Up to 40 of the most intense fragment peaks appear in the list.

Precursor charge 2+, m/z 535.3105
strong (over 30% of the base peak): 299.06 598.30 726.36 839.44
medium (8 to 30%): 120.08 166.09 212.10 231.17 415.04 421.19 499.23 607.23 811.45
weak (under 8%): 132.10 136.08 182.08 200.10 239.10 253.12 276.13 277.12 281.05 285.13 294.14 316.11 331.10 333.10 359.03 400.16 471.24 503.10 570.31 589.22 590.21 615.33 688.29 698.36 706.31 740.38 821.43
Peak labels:
231.17,y2 +LV
285.13,b2 +HF
400.16,b3 +D
499.23,b4 +V
598.30,b5 +V
726.36,b6 +Q
839.44,b7 +L
821.43,b7-H2O
471.24,a4
698.36,a6
811.45,a7
Sequence: HFDVVQLLV [high, 99%]
PTMs: none | Bond coverage: 6 of 8 | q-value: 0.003 | From protein: Ankyrin repeat and KH domain-containing protein 1 (ANKHD1, Q8IWZ3) | Location: 1337-1345 | Taxon: Homo sapiens

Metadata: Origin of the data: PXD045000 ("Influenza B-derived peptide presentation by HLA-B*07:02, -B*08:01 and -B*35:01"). Organism(s): Homo sapiens. Experimental condition: strain: C1R.B*35:01; material: B-lymphoblastoid cells; genotype: transfected with HLA-B*35:01; treatment: uninfected; extract: HLA class I peptides immunopurified with W6/32 antibody; fraction: pool 6. The workflow contained no protease digestion step. Source instrument: Q Exactive.